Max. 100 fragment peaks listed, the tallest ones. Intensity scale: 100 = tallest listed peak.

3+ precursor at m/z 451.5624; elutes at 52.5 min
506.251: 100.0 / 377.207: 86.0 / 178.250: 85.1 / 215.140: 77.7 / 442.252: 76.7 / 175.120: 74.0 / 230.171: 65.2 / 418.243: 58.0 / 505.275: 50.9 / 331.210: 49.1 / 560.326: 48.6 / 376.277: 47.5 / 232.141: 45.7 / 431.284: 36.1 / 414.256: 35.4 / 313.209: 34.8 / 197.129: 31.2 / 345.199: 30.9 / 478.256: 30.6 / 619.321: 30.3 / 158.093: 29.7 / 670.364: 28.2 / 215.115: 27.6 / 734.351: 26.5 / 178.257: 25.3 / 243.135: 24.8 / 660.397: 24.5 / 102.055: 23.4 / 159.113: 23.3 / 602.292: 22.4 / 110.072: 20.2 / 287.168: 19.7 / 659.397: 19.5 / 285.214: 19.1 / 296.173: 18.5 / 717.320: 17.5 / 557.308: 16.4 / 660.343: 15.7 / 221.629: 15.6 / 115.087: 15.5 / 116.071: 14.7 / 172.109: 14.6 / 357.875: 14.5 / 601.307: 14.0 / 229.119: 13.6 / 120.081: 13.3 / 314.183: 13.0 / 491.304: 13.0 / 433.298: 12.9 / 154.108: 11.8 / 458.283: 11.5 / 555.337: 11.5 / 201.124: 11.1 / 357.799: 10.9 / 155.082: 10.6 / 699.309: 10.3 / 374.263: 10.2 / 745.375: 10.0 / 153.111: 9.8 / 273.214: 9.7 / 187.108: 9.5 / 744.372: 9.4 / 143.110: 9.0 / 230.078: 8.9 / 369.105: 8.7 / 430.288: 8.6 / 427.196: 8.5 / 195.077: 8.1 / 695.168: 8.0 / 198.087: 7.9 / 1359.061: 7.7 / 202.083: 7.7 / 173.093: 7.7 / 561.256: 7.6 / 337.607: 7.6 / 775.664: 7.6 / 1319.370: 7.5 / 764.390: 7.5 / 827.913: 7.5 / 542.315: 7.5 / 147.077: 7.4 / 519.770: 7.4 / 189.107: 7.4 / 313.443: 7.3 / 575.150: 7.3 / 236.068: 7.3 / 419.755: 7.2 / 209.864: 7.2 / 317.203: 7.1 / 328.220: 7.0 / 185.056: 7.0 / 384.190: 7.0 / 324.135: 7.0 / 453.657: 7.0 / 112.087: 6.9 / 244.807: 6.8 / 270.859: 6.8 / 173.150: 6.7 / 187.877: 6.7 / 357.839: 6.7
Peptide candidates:
1) [TMT6plex]-M[Oxidation]EIDNSSVGR - almost certain
Formula: C51[13C]4H94N15[15N]O21S; Share of listed intensity explained: 40%; Bond coverage: 7 of 9
Ion assignments: [(102.055, "E immonium"), (112.087, "R-NH3 immonium"), (158.093, "y1-NH3"), (175.120, "y1"), (215.115, "y2-NH3"), (230.171, "cleaved tag"), (232.141, "y2"), (314.183, "y3-NH3"), (331.210, "y3"), (377.207, "b1"), (418.243, "y4"), (442.252, "b2-CH4SO"), (478.256, "a2"), (505.275, "y5"), (506.251, "b2"), (555.337, "b3-CH4SO"), (601.307, "y6-H2O"), (602.292, "y6-NH3"), (670.364, "b4-CH4SO"), (717.320, "y7-NH3")]

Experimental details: The sample was taken from Desulfitobacterium hafniense DCB-2. Desulfitobacterium hafniense strain DCB-2 was grown in six conditions (pyruvate fermentation and five respiratory combinations of electron donors: pyruvate, lactate, H2; and acceptors: fumarate, the organohalide 3-chloro-4-hydroxyphenylacetate) to identify proteins linked to each energy metabolism. Triplicate cultures (18 samples) were split over two TMT10plex sets with a pooled bridge channel, each set fractionated into 12 OFF-Gel fractions. Conditions of this sample: strain: DCB-2; material: cells; extract: OFF-Gel peptide fraction; fraction: 01. Proteins were digested with trypsin. Data were collected with HCD fragmentation on Orbitrap Fusion Lumos.